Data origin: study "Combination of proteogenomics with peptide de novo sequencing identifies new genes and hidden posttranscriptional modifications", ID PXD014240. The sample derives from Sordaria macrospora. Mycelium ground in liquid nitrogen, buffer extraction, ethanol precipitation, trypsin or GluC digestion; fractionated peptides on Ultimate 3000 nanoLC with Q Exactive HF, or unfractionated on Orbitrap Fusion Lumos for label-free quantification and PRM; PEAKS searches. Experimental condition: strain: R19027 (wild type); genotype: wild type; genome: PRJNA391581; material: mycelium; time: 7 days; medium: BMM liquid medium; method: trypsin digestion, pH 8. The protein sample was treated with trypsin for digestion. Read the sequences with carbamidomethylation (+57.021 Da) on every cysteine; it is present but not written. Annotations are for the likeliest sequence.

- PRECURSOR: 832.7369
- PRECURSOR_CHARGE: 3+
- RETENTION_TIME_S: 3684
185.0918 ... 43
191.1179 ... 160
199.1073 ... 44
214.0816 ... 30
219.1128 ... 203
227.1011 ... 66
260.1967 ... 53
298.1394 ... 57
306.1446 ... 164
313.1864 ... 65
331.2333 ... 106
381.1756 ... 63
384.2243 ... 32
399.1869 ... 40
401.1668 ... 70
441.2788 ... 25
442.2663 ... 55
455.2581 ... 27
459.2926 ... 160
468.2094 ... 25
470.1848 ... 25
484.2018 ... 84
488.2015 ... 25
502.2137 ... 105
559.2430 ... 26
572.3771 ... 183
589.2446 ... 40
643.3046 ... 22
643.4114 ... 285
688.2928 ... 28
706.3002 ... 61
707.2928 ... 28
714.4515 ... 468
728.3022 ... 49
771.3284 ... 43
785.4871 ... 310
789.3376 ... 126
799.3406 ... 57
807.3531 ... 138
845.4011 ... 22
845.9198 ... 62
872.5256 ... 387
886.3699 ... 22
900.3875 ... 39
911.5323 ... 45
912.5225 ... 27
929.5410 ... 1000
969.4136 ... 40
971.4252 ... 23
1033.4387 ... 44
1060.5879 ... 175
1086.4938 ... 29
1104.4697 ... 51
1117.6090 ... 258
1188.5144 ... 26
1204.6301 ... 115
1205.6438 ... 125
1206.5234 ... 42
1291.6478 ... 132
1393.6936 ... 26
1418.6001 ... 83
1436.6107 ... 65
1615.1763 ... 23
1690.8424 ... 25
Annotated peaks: 260.1967 [y2], 331.2333 [y3], 459.2926 [y4], 572.3771 [y5], 643.4114 [y6], 714.4515 [y7], 785.4871 [y8], 872.5256 [y9], 929.5410 [y10], 1060.5879 [y11], 1117.6090 [y12], 1204.6301 [y13], 1291.6478 [y14], 219.1128 [b2], 306.1446 [b3], 706.3002 [b7], 807.3531 [b8], 1033.4387 [b10], 1104.4697 [b11], 1436.6107 [b15], 441.2788 [y4-18], 442.2663 [y4-17], 911.5323 [y10-18], 912.5225 [y10-17], 559.2430 [b6-18], 688.2928 [b7-18], 789.3376 [b8-18], 1418.6001 [b15-18], 191.1179 [a2], 185.0918 [internal SP], 199.1073 [internal TP], 227.1011 [internal PE], 298.1394 [internal PEA], 313.1864 [internal ALQ], 384.2243 [internal AALQ], 399.1869 [internal TPEA], 401.1668 [internal PSSE], 502.2137 [internal PSSET], 1205.6438 [y13 isotope]
Interpretation: AFSPSSETPEATSSGMGSAAALQALK (0.99)
Modifications: none
Calculated mass: 2495.1850 Da
Precursor error: +1.6 ppm
Matched intensity: 86%
Backbone bonds with an ion: 19 of 25
Protein match: DUF7721 domain-containing protein (SMACR_00186, A0A8S9A4J2)
Species: Sordaria macrospora
Precursor neutral mass: 2495.189 Da
Termini: one end was not made by the enzyme
Stretches of unproven order: A1-F2, P4-E7, P9-E10, L25-K26